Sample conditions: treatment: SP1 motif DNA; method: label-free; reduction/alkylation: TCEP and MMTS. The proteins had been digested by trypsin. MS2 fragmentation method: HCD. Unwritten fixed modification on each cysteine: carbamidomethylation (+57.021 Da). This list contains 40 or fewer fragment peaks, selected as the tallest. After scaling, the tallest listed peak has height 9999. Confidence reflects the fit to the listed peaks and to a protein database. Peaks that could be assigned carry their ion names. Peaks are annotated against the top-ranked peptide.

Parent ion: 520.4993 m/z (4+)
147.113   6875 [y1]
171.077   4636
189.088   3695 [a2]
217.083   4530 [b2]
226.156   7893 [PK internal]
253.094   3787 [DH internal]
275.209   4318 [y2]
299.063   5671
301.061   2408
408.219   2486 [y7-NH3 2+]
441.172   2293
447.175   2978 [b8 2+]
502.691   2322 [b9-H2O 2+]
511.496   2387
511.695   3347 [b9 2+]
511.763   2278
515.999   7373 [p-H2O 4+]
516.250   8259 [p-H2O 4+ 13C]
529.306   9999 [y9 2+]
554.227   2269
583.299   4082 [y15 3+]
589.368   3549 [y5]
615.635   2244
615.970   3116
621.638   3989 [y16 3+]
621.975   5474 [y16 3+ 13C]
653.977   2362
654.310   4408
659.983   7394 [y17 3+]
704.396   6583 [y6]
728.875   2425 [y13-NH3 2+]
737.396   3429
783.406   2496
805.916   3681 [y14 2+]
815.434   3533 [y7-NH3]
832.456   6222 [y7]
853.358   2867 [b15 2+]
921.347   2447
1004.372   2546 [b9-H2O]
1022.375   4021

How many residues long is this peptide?
Length: 18 residues.

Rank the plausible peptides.
TDDHHGTEEPKQDTNVKK
Conf.: very high

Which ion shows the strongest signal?
The peak at m/z 529.306 comes from y9 2+, that is, the last 9 residues (PKQDTNVKK), charge 2+.

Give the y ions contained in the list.
y1, y2, y5, y6, y7, y9, y14, y15, y16 and y17.